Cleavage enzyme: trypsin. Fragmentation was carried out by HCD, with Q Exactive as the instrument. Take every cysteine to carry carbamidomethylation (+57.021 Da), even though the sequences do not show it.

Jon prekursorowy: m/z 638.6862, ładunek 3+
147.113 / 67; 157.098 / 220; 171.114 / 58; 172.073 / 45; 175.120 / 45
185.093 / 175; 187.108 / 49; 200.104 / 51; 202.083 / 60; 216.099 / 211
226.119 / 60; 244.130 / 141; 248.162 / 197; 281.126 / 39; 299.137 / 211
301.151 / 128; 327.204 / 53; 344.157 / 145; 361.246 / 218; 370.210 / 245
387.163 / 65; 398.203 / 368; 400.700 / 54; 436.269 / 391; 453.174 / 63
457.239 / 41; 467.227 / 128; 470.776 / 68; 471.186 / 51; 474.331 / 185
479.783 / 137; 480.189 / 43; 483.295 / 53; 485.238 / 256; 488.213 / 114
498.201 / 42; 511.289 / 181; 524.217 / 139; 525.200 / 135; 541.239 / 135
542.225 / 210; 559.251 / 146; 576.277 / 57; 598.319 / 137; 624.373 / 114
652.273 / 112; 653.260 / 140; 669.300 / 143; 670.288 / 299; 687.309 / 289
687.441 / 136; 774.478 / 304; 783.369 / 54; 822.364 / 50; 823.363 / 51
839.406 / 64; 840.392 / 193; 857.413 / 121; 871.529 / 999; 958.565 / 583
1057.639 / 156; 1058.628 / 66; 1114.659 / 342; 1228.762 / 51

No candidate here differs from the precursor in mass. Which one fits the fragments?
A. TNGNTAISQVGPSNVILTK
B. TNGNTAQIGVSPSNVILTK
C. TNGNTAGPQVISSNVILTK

TNGNTAQIGVSPSNVILTK, labeled B.

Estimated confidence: firm
Assignments:
m/z 147.113: y1
m/z 157.098: int GV
m/z 171.114: int IG
m/z 172.073: int NG
m/z 185.093: int SP
m/z 187.108: int VS
m/z 200.104: int AQ
m/z 202.083: int SN
m/z 216.099: b2
m/z 226.119: int GVS-H2O
m/z 244.130: int GVS
m/z 248.162: y2
m/z 281.126: int PSN-H2O
m/z 299.137: int PSN
m/z 301.151: int TAQ
m/z 327.204: int NVI
m/z 344.157: int GNTA
m/z 361.246: y3
m/z 370.210: int AQIG
m/z 387.163: b4
m/z 398.203: int PSNV
m/z 436.269: y8++
m/z 470.776: y9-H2O++
m/z 471.186: b5-NH3
m/z 474.331: y4
m/z 479.783: y9++
m/z 488.213: b5
m/z 511.289: int PSNVI
m/z 541.239: b6-H2O
m/z 542.225: b6-NH3
m/z 559.251: b6
m/z 624.373: int PSNVIL
m/z 669.300: b7-H2O
m/z 670.288: b7-NH3
m/z 687.309: b7
m/z 687.441: y6
m/z 774.478: y7
m/z 783.369: b8-NH3
m/z 839.406: b9-H2O
m/z 840.392: b9-NH3
m/z 857.413: b9
m/z 871.529: y8
m/z 958.565: y9
m/z 1057.639: y10
m/z 1114.659: y11